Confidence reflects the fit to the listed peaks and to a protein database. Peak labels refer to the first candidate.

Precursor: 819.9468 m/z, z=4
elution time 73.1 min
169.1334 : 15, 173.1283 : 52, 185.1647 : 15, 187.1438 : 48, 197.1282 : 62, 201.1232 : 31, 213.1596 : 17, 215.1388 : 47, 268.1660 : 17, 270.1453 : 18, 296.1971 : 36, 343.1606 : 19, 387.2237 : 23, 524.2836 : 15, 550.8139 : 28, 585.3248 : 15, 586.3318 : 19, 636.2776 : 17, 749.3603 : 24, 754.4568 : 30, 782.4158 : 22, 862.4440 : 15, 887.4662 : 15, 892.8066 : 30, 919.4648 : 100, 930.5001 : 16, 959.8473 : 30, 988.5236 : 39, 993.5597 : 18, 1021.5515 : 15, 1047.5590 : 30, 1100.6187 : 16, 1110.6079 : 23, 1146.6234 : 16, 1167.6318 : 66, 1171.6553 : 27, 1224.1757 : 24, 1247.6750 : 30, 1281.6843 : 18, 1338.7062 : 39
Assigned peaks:
636.2776	y5
749.3603	y6
862.4440	y7
919.4648	y8
1047.5590	y9
524.2836	y9(2+)
1146.6234	y10
1247.6750	y11
993.5597	y17(2+)
1110.6079	y19(2+)
1167.6318	y20(2+)
1224.1757	y21(2+)
1281.6843	y22(2+)
1338.7062	y23(2+)
892.8066	y23(3+)
930.5001	y24(3+)
988.5236	y26(3+)
1021.5515	y27(3+)
215.1388	b2
197.1282	b2-H2O
296.1971	b3-H2O
187.1438	a2
173.1283	TV-CO internal
201.1232	TV internal
343.1606	IND internal
387.2237	VSSI internal
Best match: ITVSSINDINSFNLERIITVKGLIENMSR
Confidence in the match: secure
PTMs: none
Calculated mass: 3275.7548 Da
Mass error: +1.0 ppm
Intensity explained: 75%
Organism: Drosophila melanogaster
Order not fixed by the main ion series: I1-T2, S11-F12, N13-I18, E25-R29

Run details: The biological material was derived from Drosophila melanogaster. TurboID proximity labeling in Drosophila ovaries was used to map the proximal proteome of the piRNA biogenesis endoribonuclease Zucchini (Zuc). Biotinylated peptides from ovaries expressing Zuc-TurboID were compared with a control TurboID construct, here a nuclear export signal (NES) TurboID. The sample: material: ovary; genotype: transgenic Zucchini-TurboID; treatment: bait: Zucchini-TurboID; extract: streptavidin-enriched biotinylated peptides. The proteins had been digested by trypsin. The instrument was Orbitrap Eclipse, and the fragmentation method was HCD.